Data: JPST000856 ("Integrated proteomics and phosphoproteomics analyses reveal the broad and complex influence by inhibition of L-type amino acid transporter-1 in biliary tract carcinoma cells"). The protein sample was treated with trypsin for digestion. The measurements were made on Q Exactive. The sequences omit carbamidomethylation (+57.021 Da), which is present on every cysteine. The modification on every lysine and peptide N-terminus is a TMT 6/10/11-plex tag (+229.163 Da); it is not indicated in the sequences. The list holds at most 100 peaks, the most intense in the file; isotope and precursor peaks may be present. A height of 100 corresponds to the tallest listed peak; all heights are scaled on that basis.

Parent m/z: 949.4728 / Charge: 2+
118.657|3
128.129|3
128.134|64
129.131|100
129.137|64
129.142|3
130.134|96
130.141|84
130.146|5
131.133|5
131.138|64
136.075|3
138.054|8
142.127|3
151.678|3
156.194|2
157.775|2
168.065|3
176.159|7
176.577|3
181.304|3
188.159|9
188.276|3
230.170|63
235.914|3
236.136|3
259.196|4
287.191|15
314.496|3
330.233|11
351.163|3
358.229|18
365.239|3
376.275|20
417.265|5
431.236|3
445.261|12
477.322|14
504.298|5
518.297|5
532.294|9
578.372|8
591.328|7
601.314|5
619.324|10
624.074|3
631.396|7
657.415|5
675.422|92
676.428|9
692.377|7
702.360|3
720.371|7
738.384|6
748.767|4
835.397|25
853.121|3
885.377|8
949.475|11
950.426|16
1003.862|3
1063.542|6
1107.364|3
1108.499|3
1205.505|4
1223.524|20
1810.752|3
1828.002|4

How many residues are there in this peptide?
Its length is 15 residues.

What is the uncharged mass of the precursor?
That works out to 1896.931 Da: (m/z − 1.00728) × 2.

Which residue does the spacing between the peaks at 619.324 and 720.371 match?
Between the peaks lies a gap of 101.047, matching threonine (T), for which the residue mass is 101.048.

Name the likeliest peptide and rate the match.
* GASSSTN(+0.98)DASDPTTK (0.99)

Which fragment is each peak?
376.275 -> y1; 477.322 -> y2; 578.372 -> y3; 675.422 -> y4; 1063.542 -> y8; 287.191 -> b1; 358.229 -> b2; 445.261 -> b3; 532.294 -> b4; 619.324 -> b5; 720.371 -> b6; 835.397 -> b7; 1108.499 -> b10; 1223.524 -> b11; 657.415 -> y4-H2O; 601.314 -> b5-H2O; 702.360 -> b6-H2O; 1205.505 -> b11-H2O; 259.196 -> a1; 330.233 -> a2; 417.265 -> a3; 504.298 -> a4; 591.328 -> a5; 692.377 -> a6; 949.475 -> p++; 230.170 -> tag ion; 128.129 -> reporter; 128.134 -> reporter; 129.131 -> reporter; 129.137 -> reporter; 129.142 -> reporter; 130.134 -> reporter; 130.141 -> reporter; 130.146 -> reporter; 131.133 -> reporter; 131.138 -> reporter; 676.428 -> y4 13C

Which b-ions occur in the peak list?
b1, b2, b3, b4, b5, b6, b7, b10 and b11.

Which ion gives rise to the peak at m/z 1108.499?
That peak, m/z 1108.499, is b10: the first 10 residues (GASSSTNDAS), charge 1+.

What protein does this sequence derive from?
Carboxypeptidase D (CPD, O75976), residues 886 to 900.